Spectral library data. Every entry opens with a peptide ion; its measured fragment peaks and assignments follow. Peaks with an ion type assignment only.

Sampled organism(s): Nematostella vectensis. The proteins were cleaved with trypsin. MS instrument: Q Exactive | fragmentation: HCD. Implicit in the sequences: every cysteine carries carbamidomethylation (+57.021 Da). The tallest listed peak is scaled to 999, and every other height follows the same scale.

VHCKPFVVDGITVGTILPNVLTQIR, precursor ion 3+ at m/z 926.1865
199.180	96	internal IL-CO
201.123	74	internal TV
211.144	91	internal LP
212.103	70	internal PN
215.139	70	internal IT
217.133	63	internal PF-CO
227.175	66	internal IL
237.135	109	b2
245.129	139	internal PF
311.171	64	internal PNV
324.227	32	internal ILP
397.165	57	b3
470.782	90	y8++
517.308	68	y4
527.326	71	y9++
541.775	61	b9++
570.285	72	b10++
626.829	90	b11++
630.394	83	y5
668.348	240	b12-H2O++
677.355	166	b12++
717.878	84	b13-H2O++
755.398	65	b14++
796.913	191	b15-H2O++
805.921	56	b15++
850.444	64	b7-H2O
851.448	67	b7-H2O isotope
853.456	142	b16-H2O++
862.454	59	b16++
868.446	75	b7
919.006	50	b17++
940.557	999	y8
967.527	34	b8
1053.642	503	y9
1082.544	85	b9
1166.738	126	y10
1267.787	115	y11
1306.778	58	y12-H2O
1324.797	306	y12
1353.691	57	b12
1524.905	69	y14
Assignment confidence: 0.99

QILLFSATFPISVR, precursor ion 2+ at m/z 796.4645
120.081	186	immonium F
173.128	27	internal IS-CO
175.119	152	y1
199.180	69	internal IL-CO
201.124	65	internal IS
207.112	19	internal FS-CO
214.155	778	a2
224.139	197	b2-H2O
225.124	62	b2-NH3
227.175	146	internal IL
233.165	33	internal LF-CO
235.109	25	internal FS
242.150	565	b2
261.160	19	internal LF
327.238	19	a3
337.223	295	b3-H2O
338.205	272	b3-NH3
346.176	198	internal TFP
355.233	523	b3
361.220	57	y3
374.241	19	internal LLF
440.323	19	a4
450.306	152	b4-H2O
451.290	165	b4-NH3
468.319	64	b4
474.307	19	y4
554.330	78	y5-NH3
571.356	399	y5
597.371	32	b5-H2O
598.366	20	b5-NH3
615.389	26	b5
718.424	269	y6
787.456	224	parent-H2O++
787.955	246	parent-NH3++
819.471	380	y7
890.505	384	y8
959.524	22	y9-H2O
977.539	929	y9
1106.602	68	y10-H2O
1124.611	999	y10
1237.695	432	y11
1350.778	431	y12
Assignment confidence: 0.99